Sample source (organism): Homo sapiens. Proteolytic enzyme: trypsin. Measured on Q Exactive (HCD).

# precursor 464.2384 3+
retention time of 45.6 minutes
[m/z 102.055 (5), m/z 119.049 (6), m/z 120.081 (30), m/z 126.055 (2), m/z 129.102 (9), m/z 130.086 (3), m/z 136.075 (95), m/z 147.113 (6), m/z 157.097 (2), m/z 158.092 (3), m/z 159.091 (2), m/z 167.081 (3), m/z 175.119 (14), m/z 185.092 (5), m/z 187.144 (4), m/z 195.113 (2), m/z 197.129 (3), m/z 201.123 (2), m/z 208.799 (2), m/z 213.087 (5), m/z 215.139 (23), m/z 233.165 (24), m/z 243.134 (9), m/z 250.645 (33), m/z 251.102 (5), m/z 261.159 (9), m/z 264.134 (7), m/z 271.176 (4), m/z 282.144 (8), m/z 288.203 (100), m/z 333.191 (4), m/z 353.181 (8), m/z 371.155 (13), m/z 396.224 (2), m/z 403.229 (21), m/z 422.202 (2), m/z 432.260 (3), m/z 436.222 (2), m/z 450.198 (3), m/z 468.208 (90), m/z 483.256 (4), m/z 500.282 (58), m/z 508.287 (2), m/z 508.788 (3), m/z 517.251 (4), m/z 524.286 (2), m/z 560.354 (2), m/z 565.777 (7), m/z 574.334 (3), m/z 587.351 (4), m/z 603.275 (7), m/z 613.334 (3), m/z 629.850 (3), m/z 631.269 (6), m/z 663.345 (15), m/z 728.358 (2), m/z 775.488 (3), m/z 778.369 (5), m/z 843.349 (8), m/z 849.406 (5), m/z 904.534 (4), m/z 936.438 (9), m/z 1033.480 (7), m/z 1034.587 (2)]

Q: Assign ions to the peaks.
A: 288.203: y2; 136.075: immonium Y; 468.208: int. PPSAD; 500.282: y4; 250.645: y4^2+; 120.081: immonium F; 233.165: a2; 403.229: y3; 663.345: y5; 175.119: y1; 371.155: int. PSAD; 936.438: y8; 261.159: b2; 282.144: int. PPS; 353.181: int. PPSA; 565.777: y10^2+; 264.134: int. PPS-H2O; 631.269: int. PPSADY; 213.087: int. PD; 778.369: y6; 849.406: y7; 185.092: int. PS; 517.251: y9^2+; 271.176: y2-NH3; 483.256: y4-NH3; 167.081: int. PS-H2O; 613.334: b6; 158.092: y1-NH3; 195.113: int. PP; 157.097: int. PS-CO; 728.358: b7; 524.286: b5-H2O

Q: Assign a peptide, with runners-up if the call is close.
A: LFPPSADYPDLR - 0.99

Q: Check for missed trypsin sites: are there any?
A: Count: 0.

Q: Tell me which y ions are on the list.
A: y1, y2, y3, y4, y5, y6, y7, y8, y9 and y10.

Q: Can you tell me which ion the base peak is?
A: m/z 288.203 is due to y2, that is, the last 2 residues (LR), charge 1+.